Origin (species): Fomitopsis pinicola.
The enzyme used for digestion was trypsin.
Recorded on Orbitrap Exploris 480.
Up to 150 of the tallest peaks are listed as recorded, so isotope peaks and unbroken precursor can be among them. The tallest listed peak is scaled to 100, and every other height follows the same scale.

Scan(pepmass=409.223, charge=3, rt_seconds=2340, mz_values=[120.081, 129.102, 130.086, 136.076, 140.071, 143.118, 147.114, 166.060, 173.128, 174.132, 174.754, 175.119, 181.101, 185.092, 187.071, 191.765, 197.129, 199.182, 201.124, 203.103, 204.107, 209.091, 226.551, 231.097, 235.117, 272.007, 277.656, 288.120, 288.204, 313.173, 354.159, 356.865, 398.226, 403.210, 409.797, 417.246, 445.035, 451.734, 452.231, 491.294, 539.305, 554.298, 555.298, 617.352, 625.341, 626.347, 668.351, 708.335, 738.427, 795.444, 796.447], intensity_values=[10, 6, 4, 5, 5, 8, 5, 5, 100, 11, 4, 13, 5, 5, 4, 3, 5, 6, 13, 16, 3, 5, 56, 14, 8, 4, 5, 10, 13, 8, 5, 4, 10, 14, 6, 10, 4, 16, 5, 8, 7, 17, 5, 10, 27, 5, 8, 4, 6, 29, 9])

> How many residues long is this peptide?
11 residues in total.

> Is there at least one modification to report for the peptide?
None.

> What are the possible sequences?
- SLTEGLAHELR 99%

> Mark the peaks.
- 173.128: a2
- 174.132: a2 isotope
- 175.119: y1
- 187.071: int EG
- 201.124: b2
- 203.103: int TE-CO
- 204.107: int TE-CO isotope
- 231.097: int TE
- 277.656: y4++
- 288.120: int TEG
- 288.204: y2
- 313.173: y5++
- 398.226: y7++
- 417.246: y3
- 554.298: y4
- 555.298: y4 isotope
- 625.341: y5
- 626.347: y5 isotope
- 738.427: y6
- 795.444: y7
- 796.447: y7 isotope

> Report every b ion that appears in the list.
b2.

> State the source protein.
NAD(P)-binding protein (DAEQUDRAFT_726577, A0A165QKJ2, Daedalea quercina), residues 172 to 182 (shared; other genes: 1).

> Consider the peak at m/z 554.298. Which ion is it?
You are looking at y4 at m/z 554.298, which corresponds to the last 4 residues (HELR), charge 1+.

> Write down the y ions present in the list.
y1, y2, y3, y4, y5, y6 and y7.